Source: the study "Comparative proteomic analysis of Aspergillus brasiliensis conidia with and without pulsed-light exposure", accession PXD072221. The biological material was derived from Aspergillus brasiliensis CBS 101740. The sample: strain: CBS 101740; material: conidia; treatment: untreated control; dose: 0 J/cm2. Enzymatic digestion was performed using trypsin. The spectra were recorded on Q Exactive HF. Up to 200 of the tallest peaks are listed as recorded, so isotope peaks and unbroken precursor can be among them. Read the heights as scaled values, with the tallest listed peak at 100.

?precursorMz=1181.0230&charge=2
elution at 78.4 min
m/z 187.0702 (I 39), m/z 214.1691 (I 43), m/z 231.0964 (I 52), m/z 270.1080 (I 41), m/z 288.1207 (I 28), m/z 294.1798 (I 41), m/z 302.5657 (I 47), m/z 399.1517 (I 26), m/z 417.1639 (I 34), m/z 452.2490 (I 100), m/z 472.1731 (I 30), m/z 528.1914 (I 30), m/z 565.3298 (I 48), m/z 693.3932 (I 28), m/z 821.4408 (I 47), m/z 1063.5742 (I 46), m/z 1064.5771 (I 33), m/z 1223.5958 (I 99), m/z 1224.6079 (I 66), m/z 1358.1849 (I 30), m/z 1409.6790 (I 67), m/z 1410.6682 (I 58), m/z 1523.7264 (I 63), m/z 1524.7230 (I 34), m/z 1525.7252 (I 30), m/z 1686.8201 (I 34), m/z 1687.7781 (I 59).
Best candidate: GETEEEYNWC[+57.0215]LEQQLSAFK
Probability: 0.99
Other candidates: none
Theoretical neutral mass: 2360.0267 Da | Precursor mass error: +2.0 ppm | Bond coverage: 13 of 18 | Protein: Adenosylhomocysteinase (ASPBRDRAFT_523937, A0A1L9UR08) | Location: 105-123 | Residues whose order the peaks leave open: G1-E2, L11-E12, S16-A17, F18-K19
Peak identities:
y2	294.1798
y4	452.2490
y5	565.3298
y6	693.3932
y7	821.4408
y9	1063.5742
y10	1223.5958
y11	1409.6790
y12	1523.7264
y13	1686.8201
b2	187.0702
b3	288.1207
b4	417.1639
b3-H2O	270.1080
b4-H2O	399.1517
b5-H2O	528.1914
int. ET	231.0964
y9 iso1	1064.5771
y10 iso1	1224.6079
y12 iso1	1524.7230
y12 iso2	1525.7252